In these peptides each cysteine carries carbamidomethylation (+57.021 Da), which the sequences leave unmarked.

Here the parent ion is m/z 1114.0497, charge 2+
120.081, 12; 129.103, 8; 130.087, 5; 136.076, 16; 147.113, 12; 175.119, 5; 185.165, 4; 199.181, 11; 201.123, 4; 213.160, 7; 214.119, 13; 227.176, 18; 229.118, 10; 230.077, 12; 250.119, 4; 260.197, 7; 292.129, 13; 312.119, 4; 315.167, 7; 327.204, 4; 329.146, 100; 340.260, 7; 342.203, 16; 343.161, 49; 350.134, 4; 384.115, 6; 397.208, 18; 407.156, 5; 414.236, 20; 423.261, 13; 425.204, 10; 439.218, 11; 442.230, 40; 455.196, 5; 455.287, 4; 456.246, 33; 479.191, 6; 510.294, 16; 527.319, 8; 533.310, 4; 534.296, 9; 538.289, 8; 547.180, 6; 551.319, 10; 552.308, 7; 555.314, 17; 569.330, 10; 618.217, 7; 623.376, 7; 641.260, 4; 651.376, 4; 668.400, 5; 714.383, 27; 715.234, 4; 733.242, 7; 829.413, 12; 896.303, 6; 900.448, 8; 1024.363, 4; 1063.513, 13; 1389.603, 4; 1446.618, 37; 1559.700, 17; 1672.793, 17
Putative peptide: VNDLILLGN[Ammonia-loss]GGDYADYQYLK, moderate, 70%; alternatively other, very low, 30%
Neutral mass: 2226.085 Da
Peak identities: 147.113 is y1, 260.197 is y2, 423.261 is y3, 551.319 is y4, 714.383 is y5, 829.413 is y6, 900.448 is y7, 1063.513 is y8, 1389.603 is y12, 1446.618 is y13, 1559.700 is y14, 1672.793 is y15, 214.119 is b2, 329.146 is b3, 442.230 is b4, 555.314 is b5, 668.400 is b6, 129.103 is y1-H2O, 130.087 is y1-NH3, 533.310 is y4-H2O, 534.296 is y4-NH3, 312.119 is b3-NH3, 425.204 is b4-NH3, 538.289 is b5-NH3, 651.376 is b6-NH3, 414.236 is a4, 527.319 is a5, 199.181 is int(LI-CO), 201.123 is int(DL-CO), 227.176 is int(LI), 229.118 is int(DL), 230.077 is int(ND), 292.129 is int(YQ), 340.260 is int(LIL), 342.203 is int(DLI), 343.161 is int(NDL), 350.134 is int(DYA), 407.156 is int(DYQ), 455.196 is int(YQY), 455.287 is int(DLIL), 456.246 is int(NDLI), 136.076 is imm Y

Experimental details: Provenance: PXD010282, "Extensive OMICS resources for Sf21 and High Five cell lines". Species listed for the study: Spodoptera frugiperda and Trichoplusia ni. Sample conditions: strain: Sf21; material: cells; extract: tryptic peptides, high pH reversed-phase prefractionated; method: MaxQuant Andromeda peak list, HCD FTMS. The peptides come from proteins digested with trypsin. The software merged each recognised isotope cluster into one peak at charge 1.